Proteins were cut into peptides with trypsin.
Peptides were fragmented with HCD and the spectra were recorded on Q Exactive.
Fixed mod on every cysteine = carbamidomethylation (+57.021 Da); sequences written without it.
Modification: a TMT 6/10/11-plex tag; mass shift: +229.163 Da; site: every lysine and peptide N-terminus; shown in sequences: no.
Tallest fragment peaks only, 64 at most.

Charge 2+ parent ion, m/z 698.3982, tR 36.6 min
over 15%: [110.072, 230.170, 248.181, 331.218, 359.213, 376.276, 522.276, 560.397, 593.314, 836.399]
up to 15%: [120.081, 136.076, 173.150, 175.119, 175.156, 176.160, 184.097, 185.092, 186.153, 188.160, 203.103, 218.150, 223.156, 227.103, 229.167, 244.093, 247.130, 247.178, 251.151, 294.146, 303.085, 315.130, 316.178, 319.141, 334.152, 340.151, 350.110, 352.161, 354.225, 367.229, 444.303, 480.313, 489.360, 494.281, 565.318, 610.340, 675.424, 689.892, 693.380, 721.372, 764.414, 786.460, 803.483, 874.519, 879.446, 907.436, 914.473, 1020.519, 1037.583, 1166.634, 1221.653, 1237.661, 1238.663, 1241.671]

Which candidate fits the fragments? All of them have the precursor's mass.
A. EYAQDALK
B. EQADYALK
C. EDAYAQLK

Best fit: A
b and y ions with a match: 14 for A, 8 for B and 6 for C.

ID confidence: very high
Fragment assignments: 136.076 (Y immonium) | 230.170 (cleaved tag) | 244.093 (int. QD) | 315.130 (int. AQD) | 331.218 (a1) | 359.213 (b1) | 376.276 (y1) | 489.360 (y2) | 494.281 (a2) | 522.276 (b2) | 560.397 (y3) | 565.318 (a3) | 593.314 (b3) | 675.424 (y4) | 693.380 (a4) | 721.372 (b4) | 786.460 (y5-NH3) | 803.483 (y5) | 836.399 (b5) | 874.519 (y6) | 879.446 (a6) | 907.436 (b6) | 1020.519 (b7) | 1037.583 (y7)